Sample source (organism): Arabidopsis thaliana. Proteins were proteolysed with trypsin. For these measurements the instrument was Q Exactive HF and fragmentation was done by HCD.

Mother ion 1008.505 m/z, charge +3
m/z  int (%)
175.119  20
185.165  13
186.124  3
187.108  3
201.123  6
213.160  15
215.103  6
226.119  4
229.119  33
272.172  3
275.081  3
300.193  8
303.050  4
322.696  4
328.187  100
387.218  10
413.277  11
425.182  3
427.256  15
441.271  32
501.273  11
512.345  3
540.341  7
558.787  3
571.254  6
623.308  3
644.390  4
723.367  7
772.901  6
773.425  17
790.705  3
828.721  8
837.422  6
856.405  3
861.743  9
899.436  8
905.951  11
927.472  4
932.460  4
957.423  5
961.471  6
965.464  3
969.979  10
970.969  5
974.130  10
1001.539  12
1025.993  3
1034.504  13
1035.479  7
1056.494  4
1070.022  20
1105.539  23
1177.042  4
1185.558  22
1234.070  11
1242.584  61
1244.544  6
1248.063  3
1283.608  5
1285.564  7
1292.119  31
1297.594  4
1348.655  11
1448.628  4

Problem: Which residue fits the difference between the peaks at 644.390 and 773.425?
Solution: A residue mass of 129.043, that of glutamate (E), matches the observed gap of 129.035.

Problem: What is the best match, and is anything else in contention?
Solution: IDVLVNC[Carbamidomethyl]AAEQHEVSIEDIDEARLER, 0.99

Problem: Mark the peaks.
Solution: 175.119 y1 | 185.165 internal VL-28 | 187.108 internal VS | 201.123 a2 | 213.160 internal VL | 215.103 internal DV | 229.119 b2 | 275.081 internal NC[Carbamidomethyl] | 300.193 a3 | 322.696 y5(2+) | 328.187 b3 | 387.218 y6(2+) | 413.277 a4 | 427.256 internal DVLV | 441.271 b4 | 501.273 y8(2+) | 512.345 a5 | 540.341 b5 | 558.787 y9(2+) | 623.308 y10(2+) | 644.390 y5 | 723.367 y12(2+) | 772.901 y13(2+) | 773.425 y6 | 837.422 y14(2+) | 899.436 y23(3+) | 905.951 y15(2+) | 932.460 y24(3+) | 961.471 y16-17(2+) | 969.979 y16(2+) | 1001.539 y8 | 1025.993 y17-17(2+) | 1034.504 y17(2+) | 1070.022 y18(2+) | 1105.539 y19(2+) | 1177.042 y20-17(2+) | 1185.558 y20(2+) | 1234.070 y21-17(2+) | 1242.584 y21(2+) | 1283.608 y22-17(2+) | 1292.119 y22(2+) | 1348.655 y23(2+)